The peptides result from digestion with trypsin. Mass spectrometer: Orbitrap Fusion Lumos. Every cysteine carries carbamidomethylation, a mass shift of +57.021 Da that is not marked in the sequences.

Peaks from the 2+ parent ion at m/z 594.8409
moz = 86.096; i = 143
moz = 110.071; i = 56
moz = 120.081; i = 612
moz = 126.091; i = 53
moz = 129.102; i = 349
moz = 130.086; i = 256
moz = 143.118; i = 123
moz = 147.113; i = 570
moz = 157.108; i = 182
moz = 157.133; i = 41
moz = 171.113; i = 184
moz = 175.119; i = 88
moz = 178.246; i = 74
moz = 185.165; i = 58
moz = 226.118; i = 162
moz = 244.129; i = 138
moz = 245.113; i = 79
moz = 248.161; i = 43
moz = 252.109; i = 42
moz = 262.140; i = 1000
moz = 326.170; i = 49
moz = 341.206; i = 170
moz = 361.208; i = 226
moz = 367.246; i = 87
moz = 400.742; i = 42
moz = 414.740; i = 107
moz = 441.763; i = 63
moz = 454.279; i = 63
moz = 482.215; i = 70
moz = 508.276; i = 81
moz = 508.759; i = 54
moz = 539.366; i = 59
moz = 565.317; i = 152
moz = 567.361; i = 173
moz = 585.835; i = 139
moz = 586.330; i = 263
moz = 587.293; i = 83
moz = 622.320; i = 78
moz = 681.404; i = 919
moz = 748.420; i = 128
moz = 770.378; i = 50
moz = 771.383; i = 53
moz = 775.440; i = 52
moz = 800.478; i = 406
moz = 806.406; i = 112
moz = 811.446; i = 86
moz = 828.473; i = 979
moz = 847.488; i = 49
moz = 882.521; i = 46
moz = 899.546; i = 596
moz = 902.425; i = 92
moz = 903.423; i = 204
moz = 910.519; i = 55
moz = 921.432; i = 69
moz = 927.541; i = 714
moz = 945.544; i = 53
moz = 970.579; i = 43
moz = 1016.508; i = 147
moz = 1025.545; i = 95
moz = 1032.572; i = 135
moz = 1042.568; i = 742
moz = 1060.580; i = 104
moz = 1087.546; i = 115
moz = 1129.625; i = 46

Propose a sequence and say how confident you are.
RPISINFVDK 0.99

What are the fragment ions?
{"147.113": "y1 +K", "262.140": "y2 +D", "361.208": "y3 +V", "508.276": "y4 +F", "622.320": "y5 +N", "1032.572": "y9", "367.246": "b3 +RPI", "454.279": "b4 +S", "567.361": "b5 +I", "681.404": "b6 +N", "341.206": "b6²⁺", "828.473": "b7 +F", "414.740": "b7²⁺", "927.541": "b8 +V", "1042.568": "b9 +D", "129.102": "y1-H2O", "130.086": "y1-NH3", "244.129": "y2-H2O", "245.113": "y2-NH3", "811.446": "b7-NH3", "910.519": "b8-NH3", "1025.545": "b9-NH3", "539.366": "a5", "800.478": "a7", "899.546": "a8", "585.835": "precursor-H2O²⁺", "586.330": "precursor-NH3²⁺", "86.096": "Imm-L/I", "120.081": "Imm-F"}

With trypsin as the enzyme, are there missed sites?
No, none.

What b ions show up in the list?
b3, b4, b5, b6, b7, b8 and b9.

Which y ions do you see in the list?
y1, y2, y3, y4, y5 and y9.